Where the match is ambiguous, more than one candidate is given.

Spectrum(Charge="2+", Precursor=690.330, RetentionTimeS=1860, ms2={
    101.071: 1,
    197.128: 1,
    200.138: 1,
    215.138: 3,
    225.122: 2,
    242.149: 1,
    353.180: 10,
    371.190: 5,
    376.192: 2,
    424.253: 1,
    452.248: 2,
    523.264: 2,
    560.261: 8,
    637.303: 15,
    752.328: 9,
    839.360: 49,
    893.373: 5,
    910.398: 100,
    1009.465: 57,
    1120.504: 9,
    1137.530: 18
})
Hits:
1. ELQVASDNFSNR (99%)
Modified residues: none
Molecular formula: C57H90N18O22
Matched intensity: 99%
Bond coverage: 8 of 11
Neutral mass: 1378.645 Da
What each peak is: imm Q (101.071), a2 (215.138), b2-H2O (225.122), internal LQ (242.149), b3-H2O (353.180), b3 (371.190), y3 (376.192), b4-H2O (452.248), y4 (523.264), y10-H2O++ (560.261), y5 (637.303), y6 (752.328), y7 (839.360), y8-NH3 (893.373), y8 (910.398), y9 (1009.465), y10-NH3 (1120.504), y10 (1137.530)

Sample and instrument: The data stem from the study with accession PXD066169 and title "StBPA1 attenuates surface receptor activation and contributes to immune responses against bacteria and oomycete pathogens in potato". Sample source (organism): Solanum tuberosum. Experimental condition: material: recombinant protein (GST-StBPA) in vitro kinase reaction; treatment: MBP-StBAK1 kinase domain. Proteolysis was carried out with trypsin. Mass spectrometer used: Q Exactive.